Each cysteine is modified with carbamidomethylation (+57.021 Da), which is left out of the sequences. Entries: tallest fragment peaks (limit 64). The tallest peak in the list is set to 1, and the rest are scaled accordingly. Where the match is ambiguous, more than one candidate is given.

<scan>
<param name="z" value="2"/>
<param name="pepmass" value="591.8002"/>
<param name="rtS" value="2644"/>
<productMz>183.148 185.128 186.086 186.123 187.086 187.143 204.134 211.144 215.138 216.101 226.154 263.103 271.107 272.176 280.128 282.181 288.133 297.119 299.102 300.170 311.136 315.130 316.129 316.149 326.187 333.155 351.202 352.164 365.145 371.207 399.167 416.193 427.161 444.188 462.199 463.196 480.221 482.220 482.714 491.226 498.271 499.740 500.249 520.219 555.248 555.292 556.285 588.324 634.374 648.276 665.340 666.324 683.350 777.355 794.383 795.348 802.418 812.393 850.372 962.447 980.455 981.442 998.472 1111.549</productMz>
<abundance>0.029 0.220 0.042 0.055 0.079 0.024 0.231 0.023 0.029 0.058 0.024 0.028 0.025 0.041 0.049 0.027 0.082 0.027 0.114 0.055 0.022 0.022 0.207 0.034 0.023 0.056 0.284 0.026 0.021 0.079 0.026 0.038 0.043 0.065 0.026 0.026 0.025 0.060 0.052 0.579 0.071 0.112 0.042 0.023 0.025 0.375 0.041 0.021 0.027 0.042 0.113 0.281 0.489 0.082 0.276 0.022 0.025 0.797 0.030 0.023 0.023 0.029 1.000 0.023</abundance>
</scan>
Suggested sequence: ALWEQGFFGK - confident, 99%
Theoretical neutral mass: 1181.5869 Da | Precursor mass error: -0.9 ppm | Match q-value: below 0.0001 | Protein: tRNA-intron lyase (CTHT_0069270, G0SHA1) | Residues: 118-127 | Organism: Chaetomium thermophilum
Identified fragments:
ion	m/z
b2	185.13
QG internal	186.09
y2-H2O	186.12
y2	204.13
LW-CO internal	272.18
WE-CO internal	288.13
EQG-H2O internal	297.12
LW internal	300.17
EQG internal	315.13
WE internal	316.13
QGF internal	333.16
y3	351.20
GFF internal	352.16
b3	371.21
WEQ internal	444.19
EQGF internal	462.20
QGFF internal	480.22
y8-NH3++	491.23
y4	498.27
y8++	499.74
b4	500.25
y5	555.29
y9++	556.29
y6-NH3	666.32
y6	683.35
y7-H2O	794.38
y7	812.39
b8-NH3	962.45
y8-H2O	980.46
y8-NH3	981.44
y8	998.47
y9	1111.55

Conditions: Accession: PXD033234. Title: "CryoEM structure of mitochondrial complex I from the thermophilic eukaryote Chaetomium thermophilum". The analysed material came from Thermochaetoides thermophila. Conditions of this sample: material: purified mitochondrial complex I. Protease: trypsin. Spectra from Orbitrap Fusion Lumos, fragmentation method HCD.